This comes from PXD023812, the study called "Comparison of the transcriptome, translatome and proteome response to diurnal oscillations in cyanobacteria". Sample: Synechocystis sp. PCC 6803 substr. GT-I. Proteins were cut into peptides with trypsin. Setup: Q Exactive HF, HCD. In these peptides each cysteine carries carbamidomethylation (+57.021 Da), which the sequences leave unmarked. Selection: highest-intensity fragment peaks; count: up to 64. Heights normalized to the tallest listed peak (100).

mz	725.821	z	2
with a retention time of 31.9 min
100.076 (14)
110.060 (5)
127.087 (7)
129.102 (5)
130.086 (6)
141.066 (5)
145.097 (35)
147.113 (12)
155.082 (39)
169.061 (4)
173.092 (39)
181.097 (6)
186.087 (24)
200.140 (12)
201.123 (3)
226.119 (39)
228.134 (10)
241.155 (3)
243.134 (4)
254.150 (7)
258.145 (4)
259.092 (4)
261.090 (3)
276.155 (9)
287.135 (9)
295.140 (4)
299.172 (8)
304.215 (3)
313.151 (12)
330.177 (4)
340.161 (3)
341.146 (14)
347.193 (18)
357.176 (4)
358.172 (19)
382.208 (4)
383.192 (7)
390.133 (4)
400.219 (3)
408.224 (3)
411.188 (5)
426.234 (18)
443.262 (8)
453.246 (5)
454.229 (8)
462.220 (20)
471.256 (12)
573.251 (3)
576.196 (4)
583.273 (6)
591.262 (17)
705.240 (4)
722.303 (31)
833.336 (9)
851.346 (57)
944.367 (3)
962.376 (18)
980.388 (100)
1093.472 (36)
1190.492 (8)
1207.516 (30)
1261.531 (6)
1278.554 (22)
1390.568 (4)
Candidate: ATANLEEMEDAEK, very strong, 99%
Modified residues: none
Molecular formula: C58H95N15O26S
Monoisotopic mass: 1449.6293 Da
Intensity explained: 85%
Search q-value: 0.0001
Residues whose order the peaks leave open: A1-T2
What each peak is:
147.113 → y1
276.155 → y2
347.193 → y3
462.220 → y4
591.262 → y5
722.303 → y6
851.346 → y7
980.388 → y8
1093.472 → y9
1207.516 → y10
1278.554 → y11
173.092 → b2
358.172 → b4
471.256 → b5
129.102 → y1-H2O
130.086 → y1-NH3
258.145 → y2-H2O
573.251 → y5-H2O
833.336 → y7-H2O
962.376 → y8-H2O
1190.492 → y10-NH3
1261.531 → y11-NH3
155.082 → b2-H2O
226.119 → b3-H2O
340.161 → b4-H2O
341.146 → b4-NH3
453.246 → b5-H2O
454.229 → b5-NH3
583.273 → b6-NH3
145.097 → a2
330.177 → a4
443.262 → a5
186.087 → int AN
200.140 → int NL-CO
228.134 → int NL
243.134 → int LE
259.092 → int EE
261.090 → int EM
287.135 → int TAN
299.172 → int ANL
357.176 → int NLE
390.133 → int EEM
400.219 → int TANL